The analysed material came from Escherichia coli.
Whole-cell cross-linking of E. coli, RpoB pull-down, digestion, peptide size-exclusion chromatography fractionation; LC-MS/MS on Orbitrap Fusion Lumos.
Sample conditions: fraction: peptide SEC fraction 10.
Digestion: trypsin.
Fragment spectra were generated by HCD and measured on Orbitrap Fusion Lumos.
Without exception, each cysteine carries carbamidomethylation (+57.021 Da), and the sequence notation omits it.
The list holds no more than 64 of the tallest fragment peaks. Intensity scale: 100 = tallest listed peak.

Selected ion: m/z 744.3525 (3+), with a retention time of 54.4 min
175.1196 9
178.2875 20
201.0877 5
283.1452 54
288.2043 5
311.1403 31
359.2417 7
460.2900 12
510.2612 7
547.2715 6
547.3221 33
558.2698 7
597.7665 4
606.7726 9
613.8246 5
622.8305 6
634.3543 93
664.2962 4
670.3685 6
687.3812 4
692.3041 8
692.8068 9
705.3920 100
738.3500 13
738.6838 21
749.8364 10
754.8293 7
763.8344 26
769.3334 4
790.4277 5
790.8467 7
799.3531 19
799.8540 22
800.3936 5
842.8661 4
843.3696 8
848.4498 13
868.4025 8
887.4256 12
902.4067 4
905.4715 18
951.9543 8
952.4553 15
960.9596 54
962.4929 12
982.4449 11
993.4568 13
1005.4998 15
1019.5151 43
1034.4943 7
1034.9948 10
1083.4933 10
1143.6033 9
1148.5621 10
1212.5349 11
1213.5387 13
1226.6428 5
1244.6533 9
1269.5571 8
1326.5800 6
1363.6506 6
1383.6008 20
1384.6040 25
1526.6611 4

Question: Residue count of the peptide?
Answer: A total of 21 residues.

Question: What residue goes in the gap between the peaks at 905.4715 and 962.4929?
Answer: The observed gap, 57.0214, agrees with the residue mass of glycine (G), 57.0215.

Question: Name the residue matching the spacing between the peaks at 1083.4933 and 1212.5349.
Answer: The difference is 129.0416, which corresponds to glutamate (E), residue mass 129.0426.

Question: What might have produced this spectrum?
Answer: YFFSSHVNTEGGGE(me)ASSTAIR
Estimated confidence: probable
Close rivals: none close

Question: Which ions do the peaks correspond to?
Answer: 175.12 is y1; 201.09 is internal GE(me); 283.15 is a2; 288.20 is y2; 311.14 is b2; 359.24 is y3; 460.29 is y4; 510.26 is y11²⁺; 547.32 is y5; 597.77 is b10-H2O²⁺; 606.77 is b10²⁺; 634.35 is y6; 687.38 is y7-H2O; 692.30 is b13²⁺; 692.81 is b13²⁺ M+1; 705.39 is y7; 738.35 is precursor-H2O³⁺; 738.68 is precursor-NH3³⁺; 754.83 is b14-H2O²⁺; 763.83 is b14²⁺; 769.33 is b6; 790.85 is b15-NH3²⁺; 799.35 is b15²⁺; 799.85 is b15²⁺ M+1; 800.39 is y16²⁺; 842.87 is b16²⁺; 843.37 is b16²⁺ M+1; 848.45 is y8; 868.40 is b7; 887.43 is y18²⁺; 905.47 is y9; 951.95 is y19-H2O²⁺; 952.46 is y19-NH3²⁺; 960.96 is y19²⁺; 962.49 is y10; 982.44 is b8; 1019.52 is y11; 1034.49 is y20²⁺; 1034.99 is y20²⁺ M+1; 1083.49 is b9; 1148.56 is y12; 1212.53 is b10; 1213.54 is b10 M+1; 1269.56 is b11; 1326.58 is b12; 1363.65 is y14; 1383.60 is b13; 1384.60 is b13 M+1; 1526.66 is b14